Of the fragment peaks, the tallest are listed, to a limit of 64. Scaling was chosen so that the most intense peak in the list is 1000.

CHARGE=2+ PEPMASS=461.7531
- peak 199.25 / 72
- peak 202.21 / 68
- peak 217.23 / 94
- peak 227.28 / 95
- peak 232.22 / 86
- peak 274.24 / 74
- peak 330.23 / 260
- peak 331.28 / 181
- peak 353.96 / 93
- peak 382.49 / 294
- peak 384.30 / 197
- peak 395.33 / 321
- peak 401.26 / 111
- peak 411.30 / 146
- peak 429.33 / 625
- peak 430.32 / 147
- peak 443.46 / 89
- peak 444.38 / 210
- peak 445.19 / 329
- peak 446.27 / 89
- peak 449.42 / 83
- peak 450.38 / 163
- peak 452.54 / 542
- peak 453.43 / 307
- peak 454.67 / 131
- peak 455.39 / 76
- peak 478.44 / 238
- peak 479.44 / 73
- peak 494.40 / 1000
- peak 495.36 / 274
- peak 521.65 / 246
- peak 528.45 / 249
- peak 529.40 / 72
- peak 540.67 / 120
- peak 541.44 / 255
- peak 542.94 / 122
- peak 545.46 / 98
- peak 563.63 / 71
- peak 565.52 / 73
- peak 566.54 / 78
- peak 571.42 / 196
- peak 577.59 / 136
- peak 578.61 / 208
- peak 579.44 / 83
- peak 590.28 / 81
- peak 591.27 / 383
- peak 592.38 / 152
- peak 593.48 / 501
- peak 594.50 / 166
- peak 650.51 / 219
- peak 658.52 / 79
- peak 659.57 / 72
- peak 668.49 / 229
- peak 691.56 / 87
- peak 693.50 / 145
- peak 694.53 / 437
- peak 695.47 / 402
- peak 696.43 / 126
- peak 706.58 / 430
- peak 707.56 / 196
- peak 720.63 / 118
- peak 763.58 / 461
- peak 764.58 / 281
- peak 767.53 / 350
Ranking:
- TDLVVYGR - 99%
Mods: none
Elemental formula: C41H67N11O13
Theoretical neutral mass: 921.4920 Da
Backbone bonds with an ion: 5 of 7
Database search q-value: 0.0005
Residues the ladder does not order: T1-D2, G7-R8
Identified fragments: b2-18 = 199.25 | b2 = 217.23 | y2 = 232.22 | b3 = 330.23 | y6^2+ = 353.96 | y3 = 395.33 | b4-18 or y7^2+ = 411.30 | b4 = 429.33 | b4 M+1 = 430.32 | precursor-18^2+ = 452.54 | y4 = 494.40 | y4 M+1 = 495.36 | b5 = 528.45 | b5 M+1 = 529.40 | y5 = 593.48 | y5 M+1 = 594.50 | b6 = 691.56 | y6 = 706.58 | y6 M+1 = 707.56

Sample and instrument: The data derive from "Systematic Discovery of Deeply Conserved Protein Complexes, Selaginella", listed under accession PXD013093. Biological source: Selaginella moellendorffii. Experimental condition: run type: fraction series; material: green tissue; extract: native protein extract, size exclusion chromatography; fraction: SEC fraction 23. Proteins were subjected to digestion with trypsin. MS instrument: Orbitrap Fusion Lumos. Fragment m/z values are accurate only to about 0.5.